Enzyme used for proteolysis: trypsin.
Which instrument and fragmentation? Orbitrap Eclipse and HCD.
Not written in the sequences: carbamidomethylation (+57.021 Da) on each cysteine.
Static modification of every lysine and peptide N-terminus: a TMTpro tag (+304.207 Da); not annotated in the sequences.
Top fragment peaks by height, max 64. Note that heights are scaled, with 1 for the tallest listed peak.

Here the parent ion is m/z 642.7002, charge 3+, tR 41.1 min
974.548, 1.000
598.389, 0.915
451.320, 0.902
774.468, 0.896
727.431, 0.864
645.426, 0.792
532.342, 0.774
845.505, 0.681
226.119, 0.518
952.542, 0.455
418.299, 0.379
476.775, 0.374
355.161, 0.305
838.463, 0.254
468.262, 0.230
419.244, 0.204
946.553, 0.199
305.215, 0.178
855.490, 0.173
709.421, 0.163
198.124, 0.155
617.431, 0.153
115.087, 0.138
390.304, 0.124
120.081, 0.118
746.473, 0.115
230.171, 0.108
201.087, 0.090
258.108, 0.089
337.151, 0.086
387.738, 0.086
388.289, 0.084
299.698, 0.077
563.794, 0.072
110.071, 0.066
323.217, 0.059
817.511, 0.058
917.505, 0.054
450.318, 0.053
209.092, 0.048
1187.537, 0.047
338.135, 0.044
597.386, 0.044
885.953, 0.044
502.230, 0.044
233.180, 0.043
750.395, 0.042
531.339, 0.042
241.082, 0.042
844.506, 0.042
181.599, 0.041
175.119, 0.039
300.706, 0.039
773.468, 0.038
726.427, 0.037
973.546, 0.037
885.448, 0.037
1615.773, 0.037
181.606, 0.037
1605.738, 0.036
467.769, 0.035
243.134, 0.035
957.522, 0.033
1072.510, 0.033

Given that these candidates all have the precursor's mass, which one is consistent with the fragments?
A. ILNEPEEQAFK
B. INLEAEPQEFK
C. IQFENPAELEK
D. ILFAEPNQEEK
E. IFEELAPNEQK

Best fit: B
Matched ions (b and y): 6 for A, 13 for B, 2 for C, 3 for D and 2 for E.

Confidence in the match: 0.99
Peak annotations:
  974.548 b6
  598.389 y2
  451.320 y1
  774.468 b4
  727.431 y3
  645.426 b3
  532.342 b2
  845.505 b5
  226.119 PQ internal
  952.542 y5
  418.299 b1
  476.775 y5 2+
  355.161 EPQ internal
  838.463 y4-NH3
  468.262 y5-NH3 2+
  419.244 y4-H2O 2+
  946.553 a6
  305.215 tag ion
  855.490 y4
  709.421 y3-H2O
  198.124 PQ-CO internal
  617.431 a3
  390.304 a1
  120.081 Imm-F
  746.473 a4
  201.087 EA internal
  258.108 QE internal
  337.151 EPQ-H2O internal
  299.698 y2 2+
  817.511 a5
  502.230 PQEF internal
  467.769 y5-H2O 2+
  243.134 LE internal
  957.522 b6-NH3